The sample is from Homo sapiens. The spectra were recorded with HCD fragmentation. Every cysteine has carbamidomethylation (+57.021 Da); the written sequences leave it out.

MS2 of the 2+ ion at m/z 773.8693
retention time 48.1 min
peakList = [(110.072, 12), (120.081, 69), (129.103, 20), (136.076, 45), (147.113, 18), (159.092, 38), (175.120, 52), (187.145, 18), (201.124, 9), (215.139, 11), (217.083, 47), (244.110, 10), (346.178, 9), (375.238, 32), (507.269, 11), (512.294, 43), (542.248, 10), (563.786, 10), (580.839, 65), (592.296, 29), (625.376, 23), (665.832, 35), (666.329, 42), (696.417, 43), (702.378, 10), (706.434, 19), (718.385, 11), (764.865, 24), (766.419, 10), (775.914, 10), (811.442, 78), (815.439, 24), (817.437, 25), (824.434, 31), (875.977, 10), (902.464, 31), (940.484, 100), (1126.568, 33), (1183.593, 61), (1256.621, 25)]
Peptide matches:
1. TDFGWEDALHTVR - 99%
Modifications: none
Molecular formula: C69H99N19O22
Calculated monoisotopic mass: 1545.7212 Da
Share of listed intensity explained: 66%
Organism: Homo sapiens
Precursor neutral mass: 1545.724 Da
Stretches of unproven order: T1-D2, T11-V12
Ions assigned: {"110.072": "imm H", "120.081": "imm F", "159.092": "imm W", "175.120": "y1", "201.124": "internal TV", "217.083": "b2", "244.110": "internal GW", "375.238": "y3", "512.294": "y4", "563.786": "y9^2", "592.296": "y10^2", "625.376": "y5", "665.832": "y11^2", "666.329": "y11^2 13C", "696.417": "y6", "764.865": "parent-H2O^2", "811.442": "y7", "940.484": "y8", "1126.568": "y9", "1183.593": "y10"}